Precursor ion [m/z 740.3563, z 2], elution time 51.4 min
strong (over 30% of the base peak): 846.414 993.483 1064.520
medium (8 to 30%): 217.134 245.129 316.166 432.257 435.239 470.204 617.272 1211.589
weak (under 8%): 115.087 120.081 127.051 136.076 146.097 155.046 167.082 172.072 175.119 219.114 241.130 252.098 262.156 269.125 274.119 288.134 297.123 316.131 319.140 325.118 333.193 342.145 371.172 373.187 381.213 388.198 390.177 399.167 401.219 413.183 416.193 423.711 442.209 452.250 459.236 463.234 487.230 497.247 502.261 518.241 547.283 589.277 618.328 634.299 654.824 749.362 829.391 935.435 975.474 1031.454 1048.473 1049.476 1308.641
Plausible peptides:
- GNPFAFPMADGTVR, probability 99%
Mods: none
Calculated monoisotopic mass: 1478.6976 Da
Intensity explained: 82%
Backbone bonds with an ion: 9 of 13
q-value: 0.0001
Organism: Synechocystis sp.
Identified fragments:
120.081 Imm-F
155.046 b2-17
172.072 b2
175.119 y1
217.134 int(PF-28)
219.114 int(FA)
241.130 a3
245.129 int(PF)
252.098 b3-17
269.125 b3
316.166 int(PFA)
388.198 a4
399.167 b4-17
416.193 b4
423.711 y8^2
432.257 y4
459.236 a5
463.234 int(PFAF)
470.204 b5-17
487.230 b5
497.247 y9^2
547.283 y5
617.272 b6-17
634.299 b6
654.824 y12^2
749.362 y7
829.391 y8-17
846.414 y8
975.474 y9-18
993.483 y9
1064.520 y10
1211.589 y11
1308.641 y12

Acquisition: Organism of origin: Synechocystis sp. PCC 6803 substr. GT-I. Recorded for this sample: strain: PCC 6803 substrain GT-I; material: cells; medium: BG-11; setting: turbidostat photobioreactor, artificial day-night light regime, 7% CO2. The digesting enzyme was trypsin. How were the spectra acquired? On Q Exactive HF, using HCD.